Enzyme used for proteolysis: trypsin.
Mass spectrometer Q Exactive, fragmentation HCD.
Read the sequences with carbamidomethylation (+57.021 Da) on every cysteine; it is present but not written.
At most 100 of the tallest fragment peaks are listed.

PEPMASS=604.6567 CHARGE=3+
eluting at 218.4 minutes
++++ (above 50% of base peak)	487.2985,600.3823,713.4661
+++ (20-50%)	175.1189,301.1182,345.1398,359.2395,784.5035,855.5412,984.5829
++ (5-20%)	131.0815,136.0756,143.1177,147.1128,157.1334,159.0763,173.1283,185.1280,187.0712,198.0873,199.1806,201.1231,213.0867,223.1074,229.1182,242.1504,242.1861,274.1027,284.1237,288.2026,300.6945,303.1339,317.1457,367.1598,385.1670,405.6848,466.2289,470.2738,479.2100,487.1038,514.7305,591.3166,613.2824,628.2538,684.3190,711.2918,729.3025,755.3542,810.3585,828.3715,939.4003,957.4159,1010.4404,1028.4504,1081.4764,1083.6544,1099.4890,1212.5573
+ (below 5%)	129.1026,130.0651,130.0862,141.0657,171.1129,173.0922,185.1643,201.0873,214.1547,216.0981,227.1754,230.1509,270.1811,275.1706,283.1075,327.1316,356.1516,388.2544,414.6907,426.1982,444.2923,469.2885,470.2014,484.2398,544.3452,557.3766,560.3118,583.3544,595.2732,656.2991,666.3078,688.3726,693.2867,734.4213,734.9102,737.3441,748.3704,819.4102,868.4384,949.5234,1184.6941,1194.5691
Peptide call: ASGEPDATVEAALIQALR (99%)
Formula: C77H130N22O28; Calculated monoisotopic mass: 1810.9425 Da; Precursor mass error: +3.2 ppm; Explained intensity: 74%; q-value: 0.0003; Order not shown by the fragments: A1-S2, P5-A7
What each peak is:
131.0815 → a2
141.0657 → b2-H2O
157.1334 → AL-CO internal
159.0763 → b2
173.0922 → AT internal
173.1283 → TV-CO internal
175.1189 → y1
185.1280 → AL internal
187.0712 → GE internal
198.0873 → b3-H2O
199.1806 → LI-CO internal
201.0873 → EA internal
201.1231 → TV internal
213.0867 → PD internal
214.1547 → IQ-CO internal
216.0981 → b3
227.1754 → LI internal
229.1182 → VE internal
242.1504 → IQ internal
274.1027 → SGE internal
284.1237 → GEP internal
288.2026 → y2
300.6945 → y5 2+
317.1457 → a4
327.1316 → b4-H2O
345.1398 → b4
359.2395 → y3
469.2885 → y4-H2O
470.2738 → y4-NH3
484.2398 → PDATV internal
487.2985 → y4
583.3544 → y5-NH3
600.3823 → y5
613.2824 → PDATVE internal
628.2538 → b7
711.2918 → b8-H2O
713.4661 → y6
729.3025 → b8
784.5035 → y7
810.3585 → b9-H2O
828.3715 → b9
855.5412 → y8
939.4003 → b10-H2O
957.4159 → b10
984.5829 → y9
1010.4404 → b11-H2O
1028.4504 → b11
1081.4764 → b12-H2O
1083.6544 → y10
1099.4890 → b12
1184.6941 → y11
1194.5691 → b13-H2O